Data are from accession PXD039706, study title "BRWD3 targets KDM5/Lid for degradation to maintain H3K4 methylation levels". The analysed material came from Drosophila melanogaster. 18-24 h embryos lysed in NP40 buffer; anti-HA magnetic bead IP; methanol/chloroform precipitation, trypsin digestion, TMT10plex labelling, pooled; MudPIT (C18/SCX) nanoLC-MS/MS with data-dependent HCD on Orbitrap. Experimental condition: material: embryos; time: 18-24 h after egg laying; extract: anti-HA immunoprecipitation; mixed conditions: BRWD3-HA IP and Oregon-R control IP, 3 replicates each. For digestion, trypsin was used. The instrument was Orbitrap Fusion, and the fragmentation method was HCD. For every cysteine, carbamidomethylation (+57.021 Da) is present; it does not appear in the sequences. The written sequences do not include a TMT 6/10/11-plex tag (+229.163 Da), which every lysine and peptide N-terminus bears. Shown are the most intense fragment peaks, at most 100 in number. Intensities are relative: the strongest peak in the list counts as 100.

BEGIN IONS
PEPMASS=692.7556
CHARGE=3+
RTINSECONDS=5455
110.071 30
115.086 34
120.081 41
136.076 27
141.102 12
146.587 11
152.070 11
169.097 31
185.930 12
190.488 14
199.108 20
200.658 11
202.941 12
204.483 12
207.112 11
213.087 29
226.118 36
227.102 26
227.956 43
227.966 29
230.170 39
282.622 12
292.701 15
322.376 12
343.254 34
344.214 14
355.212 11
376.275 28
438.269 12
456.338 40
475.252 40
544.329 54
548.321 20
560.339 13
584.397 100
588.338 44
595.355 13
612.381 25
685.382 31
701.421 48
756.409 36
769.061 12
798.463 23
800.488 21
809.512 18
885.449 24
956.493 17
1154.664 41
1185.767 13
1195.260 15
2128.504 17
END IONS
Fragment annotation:
  612.381 y5
  1154.664 y10
  343.254 b1
  456.338 b2
  584.397 b3
  809.512 b5
  595.355 y5-NH3
  438.269 internal PQLV
  120.081 imm(F)
  230.170 whole tag
First choice: IIQPQLPAFLNPQLVR
ID confidence: 0.90
Monoisotopic mass: 2075.2458 Da; Precursor mass error: -0.4 ppm; Explained intensity: 28%; Bond coverage: 6 of 15; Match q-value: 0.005; Protein: Protein elav (elav, P16914); Residues: 336-351